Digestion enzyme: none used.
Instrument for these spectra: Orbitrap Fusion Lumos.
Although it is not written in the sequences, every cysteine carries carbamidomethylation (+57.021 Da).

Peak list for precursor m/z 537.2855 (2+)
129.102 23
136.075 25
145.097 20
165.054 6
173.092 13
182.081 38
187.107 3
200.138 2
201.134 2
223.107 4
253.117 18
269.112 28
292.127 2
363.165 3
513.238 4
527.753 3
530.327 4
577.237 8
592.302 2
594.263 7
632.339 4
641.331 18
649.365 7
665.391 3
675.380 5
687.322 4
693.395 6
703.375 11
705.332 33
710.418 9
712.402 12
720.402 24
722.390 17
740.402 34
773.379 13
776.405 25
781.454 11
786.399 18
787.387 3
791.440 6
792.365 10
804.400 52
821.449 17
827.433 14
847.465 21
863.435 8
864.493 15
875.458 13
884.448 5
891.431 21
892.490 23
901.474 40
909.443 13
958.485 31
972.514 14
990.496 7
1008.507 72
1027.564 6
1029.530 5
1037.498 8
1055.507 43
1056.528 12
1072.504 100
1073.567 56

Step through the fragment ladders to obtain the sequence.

The precursor appears at m/z 537.2855 with charge 2+; its neutral mass is 1072.556 Da.

The y-ion series, read from the C-terminus, with a start of 19.018 (water plus a proton):
y1 182.081: +163.063 = Y
y2 253.117: +71.036 = A
y ion 773.379: +520.262 = an unassigned stretch
y ion 901.474: +128.095 = K
y ion 972.514: +71.040 = A
From: last y ion; to: whole peptide (MH+); difference: 101.05 = T

b series read N-terminus first; origin at a proton (1.007):
b2 173.092: +172.085 = a gap that could be A + T
b ion 530.327: +357.235 = an unassigned stretch
b ion 693.395: +163.068 = Y
b ion 821.449: +128.054 = Q
b ion 892.490: +71.041 = A
From the last b ion up to MH+ less water: 163.06 = Y

Given the precursor mass, the b ion at 530.327 and the y ion at 773.379 break bonds that are 229.14 apart: a gap that could be K + T

Reading, N- to C-terminus: TAK[229.14 Da]YQAY (unresolved stretches are given as masses).

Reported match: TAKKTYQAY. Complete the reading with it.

Gap 229.14 -> KT (229.143)
Its calculated mass is 1072.555 Da, and the precursor gives 1072.556.

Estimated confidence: high, 99%
Labelled peaks: 136.075 [Y immonium], 145.097 [a2], 173.092 [b2], 182.081 [y1], 253.117 [y2], 363.165 [y3-H2O], 530.327 [b5], 675.380 [b6-H2O], 693.395 [b6], 773.379 [y6], 821.449 [b7], 864.493 [a8], 875.458 [b8-NH3], 884.448 [y7-NH3], 892.490 [b8], 901.474 [y7], 972.514 [y8], 1073.567 [p]